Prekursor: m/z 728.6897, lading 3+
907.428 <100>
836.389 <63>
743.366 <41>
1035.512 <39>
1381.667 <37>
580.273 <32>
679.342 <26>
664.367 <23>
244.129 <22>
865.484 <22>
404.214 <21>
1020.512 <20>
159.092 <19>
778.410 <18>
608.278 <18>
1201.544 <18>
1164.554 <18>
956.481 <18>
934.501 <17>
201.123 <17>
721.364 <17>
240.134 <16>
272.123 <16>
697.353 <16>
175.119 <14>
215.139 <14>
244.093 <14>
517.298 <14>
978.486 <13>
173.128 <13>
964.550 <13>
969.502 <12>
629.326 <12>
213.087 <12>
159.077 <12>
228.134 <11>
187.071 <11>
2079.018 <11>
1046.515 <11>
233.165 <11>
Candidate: (cam)-LGEHNIDALEGGEQFIDAAK, probability 65%
Precursor neutral mass: 2183.047 Da
Fragment matches: {"404.21": "y(4)", "517.30": "y(5)", "664.37": "y(6)", "978.49": "y(9)", "1035.51": "y(10)", "1164.55": "y(11)", "228.13": "b(2)", "608.28": "b(5)", "721.36": "b(6)", "836.39": "b(7)", "907.43": "b(8)", "1020.51": "b(9)", "201.12": "y(2)-NH3", "159.08": "int(GE-CO)", "187.07": "int(GE)", "244.09": "int(EGG)"}

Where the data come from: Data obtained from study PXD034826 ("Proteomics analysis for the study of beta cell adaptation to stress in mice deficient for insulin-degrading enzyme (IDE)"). The sample was prepared from Mus musculus. Recorded for this sample: strain: NOD; material: pancreatic islets. Digestion enzyme: trypsin. The spectra were recorded on timsTOF. Peaks come from MaxQuant's processed lists, in which most multiply charged fragments are given as 1+.